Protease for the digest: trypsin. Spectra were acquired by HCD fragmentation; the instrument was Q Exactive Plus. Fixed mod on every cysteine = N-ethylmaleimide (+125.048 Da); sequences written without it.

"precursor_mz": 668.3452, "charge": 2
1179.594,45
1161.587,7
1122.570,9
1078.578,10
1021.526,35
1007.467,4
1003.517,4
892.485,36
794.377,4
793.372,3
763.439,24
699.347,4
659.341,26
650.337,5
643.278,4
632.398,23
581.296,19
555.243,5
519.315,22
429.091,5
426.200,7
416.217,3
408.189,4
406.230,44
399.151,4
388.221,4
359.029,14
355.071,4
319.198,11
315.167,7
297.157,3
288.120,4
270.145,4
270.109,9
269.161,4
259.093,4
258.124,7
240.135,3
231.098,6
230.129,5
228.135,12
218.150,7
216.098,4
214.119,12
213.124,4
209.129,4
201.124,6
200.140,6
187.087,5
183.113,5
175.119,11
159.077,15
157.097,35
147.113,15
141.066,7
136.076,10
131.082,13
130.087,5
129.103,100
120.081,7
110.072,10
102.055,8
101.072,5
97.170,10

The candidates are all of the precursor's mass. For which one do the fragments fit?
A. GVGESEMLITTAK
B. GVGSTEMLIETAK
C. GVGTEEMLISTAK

C = GVGTEEMLISTAK.

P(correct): 0.99
Matched peaks: {"y1": 147.113, "y2": 218.150, "y3": 319.198, "y4": 406.230, "y5": 519.315, "y6": 632.398, "y7": 763.439, "y8": 892.485, "y9": 1021.526, "y10": 1122.570, "y11": 1179.594, "b2": 157.097, "b3": 214.119, "b4": 315.167, "y1-17": 130.087, "y2-18": 200.140, "y2-17": 201.124, "y4-18": 388.221, "y9-18": 1003.517, "y11-18": 1161.587, "y11-18^2": 581.296, "b4-18": 297.157, "b5-18": 426.200, "b6-18": 555.243, "a2": 129.103, "parent-18^2": 659.341, "GT-28 internal": 131.082, "GT-18 internal": 141.066, "GT internal": 159.077, "TE internal": 231.098, "EE internal": 259.093, "GTE-18 internal": 270.109, "GTE internal": 288.120, "E immonium": 102.055}